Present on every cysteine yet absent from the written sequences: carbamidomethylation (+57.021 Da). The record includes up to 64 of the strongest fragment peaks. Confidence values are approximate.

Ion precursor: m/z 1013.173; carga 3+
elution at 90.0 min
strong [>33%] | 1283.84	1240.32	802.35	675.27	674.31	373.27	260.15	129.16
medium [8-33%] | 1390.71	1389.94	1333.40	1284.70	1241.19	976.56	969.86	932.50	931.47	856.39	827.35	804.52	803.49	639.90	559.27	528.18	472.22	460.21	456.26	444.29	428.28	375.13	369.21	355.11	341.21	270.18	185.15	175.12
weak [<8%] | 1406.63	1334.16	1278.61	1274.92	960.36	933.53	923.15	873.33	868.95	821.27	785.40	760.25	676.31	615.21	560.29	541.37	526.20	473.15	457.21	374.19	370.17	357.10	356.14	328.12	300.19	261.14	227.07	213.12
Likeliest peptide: MKLVSPETEASEESLQFSLEKPTTAER [0.99]
Mods: none
Calculated monoisotopic mass: 3036.4961 Da
Share of listed intensity explained: 62%
Precursor neutral mass: 3036.497 Da
Explained peaks:
y1: 175.12
b2: 260.15
b3-H2O: 355.11
b3: 373.27
b3 isotope: 374.19
y3: 375.13
b4: 472.22
b4 isotope: 473.15
b5-H2O: 541.37
b5: 559.27
y11++: 639.90
y6: 674.31
y6 isotope: 675.27
y7: 802.35
y7 isotope: 803.49
y22+++: 827.35
y23+++: 856.39
y8: 931.47
y8 isotope: 932.50
y26+++: 969.86
y17++: 976.56
y22++: 1240.32
y11: 1278.61
y23++: 1283.84
y24++: 1333.40
y25++: 1389.94
y12: 1406.63

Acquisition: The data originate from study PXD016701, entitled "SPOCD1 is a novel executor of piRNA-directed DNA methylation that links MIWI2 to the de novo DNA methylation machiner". The analysed material came from Mus musculus. Conditions of this sample: material: foetal testis; time: embryonic day 16.5; genotype: Spocd1 HA-tagged (Spocd1HA/+); treatment: benzonase; extract: anti-HA immunoprecipitation. Proteolytic enzyme: trypsin. Acquisition details: instrument Orbitrap Fusion Lumos, fragmentation HCD. Expect fragment mass errors of up to 0.5 m/z.